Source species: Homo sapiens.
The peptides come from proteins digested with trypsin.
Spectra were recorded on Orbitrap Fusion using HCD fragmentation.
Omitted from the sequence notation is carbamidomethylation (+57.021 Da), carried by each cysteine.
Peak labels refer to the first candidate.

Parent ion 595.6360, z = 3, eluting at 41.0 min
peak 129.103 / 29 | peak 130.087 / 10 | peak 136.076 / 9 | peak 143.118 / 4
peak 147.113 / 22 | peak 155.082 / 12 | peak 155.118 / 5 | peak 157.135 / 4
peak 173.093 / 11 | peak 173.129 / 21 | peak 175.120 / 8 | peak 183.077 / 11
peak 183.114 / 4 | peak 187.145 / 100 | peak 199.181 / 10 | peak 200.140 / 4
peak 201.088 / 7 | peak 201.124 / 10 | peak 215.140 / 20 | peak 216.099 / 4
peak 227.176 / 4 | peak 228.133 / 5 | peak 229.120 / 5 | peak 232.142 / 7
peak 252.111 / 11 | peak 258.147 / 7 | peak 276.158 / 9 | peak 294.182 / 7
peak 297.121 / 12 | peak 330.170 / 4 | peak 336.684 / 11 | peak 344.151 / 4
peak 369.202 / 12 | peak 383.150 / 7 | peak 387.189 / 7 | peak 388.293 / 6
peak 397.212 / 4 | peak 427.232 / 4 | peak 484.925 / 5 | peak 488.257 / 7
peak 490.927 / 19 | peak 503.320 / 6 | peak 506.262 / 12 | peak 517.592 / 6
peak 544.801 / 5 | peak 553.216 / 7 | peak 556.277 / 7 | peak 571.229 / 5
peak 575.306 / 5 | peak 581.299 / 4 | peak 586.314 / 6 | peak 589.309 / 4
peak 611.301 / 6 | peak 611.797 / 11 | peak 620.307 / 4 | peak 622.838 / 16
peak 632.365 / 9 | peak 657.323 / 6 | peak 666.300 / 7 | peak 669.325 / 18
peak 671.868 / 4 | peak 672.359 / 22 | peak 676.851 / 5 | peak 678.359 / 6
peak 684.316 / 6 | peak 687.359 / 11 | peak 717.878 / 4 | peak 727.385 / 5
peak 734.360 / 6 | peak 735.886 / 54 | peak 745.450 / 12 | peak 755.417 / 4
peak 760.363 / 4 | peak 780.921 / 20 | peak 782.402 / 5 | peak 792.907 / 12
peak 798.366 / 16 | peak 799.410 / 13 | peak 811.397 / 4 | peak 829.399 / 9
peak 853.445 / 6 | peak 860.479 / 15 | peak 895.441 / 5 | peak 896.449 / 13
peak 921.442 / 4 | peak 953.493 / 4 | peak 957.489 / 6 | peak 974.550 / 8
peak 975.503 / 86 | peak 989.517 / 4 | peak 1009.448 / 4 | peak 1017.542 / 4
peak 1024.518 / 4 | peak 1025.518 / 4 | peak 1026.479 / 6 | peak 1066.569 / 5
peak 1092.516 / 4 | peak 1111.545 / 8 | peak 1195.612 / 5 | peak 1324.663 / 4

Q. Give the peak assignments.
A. y1 +K (147.113); y2 +E (276.158); y5 +GIE (575.306); y6 +P (672.359); y6++ (336.684); y11++ (622.838); y12++ +E (687.359); y13++ +P (735.886); y13+++ (490.927); y14++ +N (792.907); b2 +EA (201.088); y1-H2O (129.103); y1-NH3 (130.087); y2-H2O (258.147); y3-H2O (387.189); y12-H2O++ (678.359); b2-H2O (183.077); b3-H2O (297.121); a2 (173.093); internal PGIE (397.212)

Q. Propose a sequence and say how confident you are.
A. EANPEARPTFPGIEEK (99%)